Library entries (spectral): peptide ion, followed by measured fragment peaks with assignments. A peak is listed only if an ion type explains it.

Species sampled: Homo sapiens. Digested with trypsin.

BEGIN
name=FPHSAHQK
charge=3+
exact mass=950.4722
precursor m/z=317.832
|mass|rel. int. [%]|assignment|
|:-:|:-:|:-:|
|235.116|43|b4(2+)|
|258.145|62|y2-NH3|
|275.169|17|y2|
|354.185|50|y6(2+)|
|412.230|63|y3|
|483.272|24|y4|
|553.274|52|y5-NH3|
|570.303|100|y5|
|707.358|65|y6|
END
Probability: 99%

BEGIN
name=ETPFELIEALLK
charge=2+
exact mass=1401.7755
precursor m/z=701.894
|mass|rel. int. [%]|assignment|
|:-:|:-:|:-:|
|245.129|8|internal PF|
|310.142|6|b3-H2O|
|444.319|10|y4|
|487.253|9|internal PFEL|
|573.360|25|y5|
|578.346|4|y10-NH3(2+)|
|586.248|7|b5-H2O|
|586.849|100|y10(2+)|
|600.344|4|internal PFELI|
|637.379|4|y11(2+)|
|686.448|25|y6|
|699.337|8|b6-H2O|
|799.530|29|y7|
|928.575|22|y8|
|929.576|22|y8 isotope|
|1075.634|17|y9|
|1076.638|18|y9 isotope|
|1172.699|15|y10|
END
Probability: 99%

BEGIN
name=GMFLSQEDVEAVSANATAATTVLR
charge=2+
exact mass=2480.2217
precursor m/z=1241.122
|mass|rel. int. [%]|assignment|
|:-:|:-:|:-:|
|387.268|13|y3|
|449.225|21|b4|
|488.328|16|y4|
|589.374|40|y5|
|664.316|21|b6|
|731.432|15|y7|
|793.363|14|b7|
|832.478|19|y8|
|903.529|28|y9|
|990.426|18|b9-NH3|
|1007.444|25|b9|
|1017.581|13|y10|
|1070.581|13|y11-H2O|
|1088.613|55|y11|
|1136.487|19|b10|
|1175.642|100|y12|
|1190.531|15|b11-NH3|
|1207.526|15|b11|
|1274.709|35|y13|
|1306.605|26|b12|
|1345.768|18|y14|
|1474.803|27|y15|
END
Probability: 99%